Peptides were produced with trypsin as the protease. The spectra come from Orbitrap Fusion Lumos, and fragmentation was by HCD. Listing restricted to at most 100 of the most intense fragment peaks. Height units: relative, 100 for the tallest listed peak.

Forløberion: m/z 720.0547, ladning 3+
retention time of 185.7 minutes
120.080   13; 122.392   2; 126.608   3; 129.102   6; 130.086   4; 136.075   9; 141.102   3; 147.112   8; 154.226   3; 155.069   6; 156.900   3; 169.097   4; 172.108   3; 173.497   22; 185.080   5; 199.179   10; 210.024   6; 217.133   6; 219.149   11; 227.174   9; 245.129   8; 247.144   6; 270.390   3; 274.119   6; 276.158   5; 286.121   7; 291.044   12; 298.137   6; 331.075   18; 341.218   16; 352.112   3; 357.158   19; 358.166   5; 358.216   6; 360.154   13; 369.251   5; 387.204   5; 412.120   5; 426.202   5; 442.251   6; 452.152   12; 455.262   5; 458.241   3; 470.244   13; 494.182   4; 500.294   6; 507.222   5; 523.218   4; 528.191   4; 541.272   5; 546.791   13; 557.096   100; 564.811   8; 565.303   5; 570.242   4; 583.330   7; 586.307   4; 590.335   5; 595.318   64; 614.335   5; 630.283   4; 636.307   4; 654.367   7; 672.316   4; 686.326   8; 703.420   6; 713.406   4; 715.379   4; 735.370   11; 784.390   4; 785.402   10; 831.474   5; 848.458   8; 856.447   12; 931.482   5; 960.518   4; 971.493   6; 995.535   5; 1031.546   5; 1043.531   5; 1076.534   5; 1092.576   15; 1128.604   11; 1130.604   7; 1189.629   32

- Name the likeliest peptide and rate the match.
  ILMAAPGMAIPPFIMNTLEK
Match confidence: high, 99%

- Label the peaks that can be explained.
  147.112	y(1)
276.158	y(2)
735.370	y(6)
848.458	y(7)
995.535	y(8)
1092.576	y(9)
546.791	y(9)++
1189.629	y(10)
595.318	y(10)++
227.174	b(2)
358.216	b(3)
500.294	b(5)
654.367	b(7)
785.402	b(8)
856.447	b(9)
129.102	y(1)-H2O
130.086	y(1)-NH3
586.307	y(10)-H2O++
199.179	a(2)
286.121	int(PGM)
357.158	int(APGM)
387.204	int(LMAA)
455.262	int(IPPF)
470.244	int(PGMAI)
120.080	imm. F
Probable co-eluting peptide: FVFPFDYLPAEQLC(cam)IVAK [z=3] - b(2) 247.144, y(5) 590.335, y(6) 703.420, y(7) 831.474, y(8) 960.518, y(10) 1128.604